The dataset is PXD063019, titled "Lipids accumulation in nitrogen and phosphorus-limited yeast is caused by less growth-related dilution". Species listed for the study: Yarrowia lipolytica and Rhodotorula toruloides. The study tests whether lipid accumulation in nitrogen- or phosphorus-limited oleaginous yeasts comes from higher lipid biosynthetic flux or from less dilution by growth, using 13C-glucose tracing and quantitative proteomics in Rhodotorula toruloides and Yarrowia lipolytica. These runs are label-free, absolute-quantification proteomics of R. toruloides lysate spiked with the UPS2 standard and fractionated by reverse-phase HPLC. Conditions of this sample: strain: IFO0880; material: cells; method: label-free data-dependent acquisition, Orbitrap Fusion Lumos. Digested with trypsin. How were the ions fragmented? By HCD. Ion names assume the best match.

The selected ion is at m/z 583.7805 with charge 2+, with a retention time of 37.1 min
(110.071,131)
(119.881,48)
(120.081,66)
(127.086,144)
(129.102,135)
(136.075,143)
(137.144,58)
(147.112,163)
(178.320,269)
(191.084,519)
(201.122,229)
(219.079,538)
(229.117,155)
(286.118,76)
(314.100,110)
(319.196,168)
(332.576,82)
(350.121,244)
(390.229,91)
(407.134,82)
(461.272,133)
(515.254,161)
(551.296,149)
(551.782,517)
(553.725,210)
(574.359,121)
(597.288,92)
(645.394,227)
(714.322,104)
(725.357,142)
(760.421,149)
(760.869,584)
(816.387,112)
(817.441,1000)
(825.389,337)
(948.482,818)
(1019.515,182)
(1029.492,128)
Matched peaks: 129.102 [y1-H2O], 147.112 [y1], 191.084 [a2], 201.122 [y2-NH3], 219.079 [b2], 319.196 [y3], 350.121 [b3], 390.229 [y4], 407.134 [b4], 461.272 [y5], 551.782 [parent-CH4SO^2], 574.359 [y6], 645.394 [y7], 760.421 [y8], 817.441 [y9], 948.482 [y10], 1019.515 [y11]
Best hit: M[Oxidation]AMGDALAATAK [0.99]
PTMs: oxidation on M1
Chemical formula: C47H83N13O17S2
Calculated monoisotopic mass: 1165.5471 Da
Precursor mass error: -0.6 ppm
Matched intensity: 62%
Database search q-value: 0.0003
Stretches of unproven order: T10-A11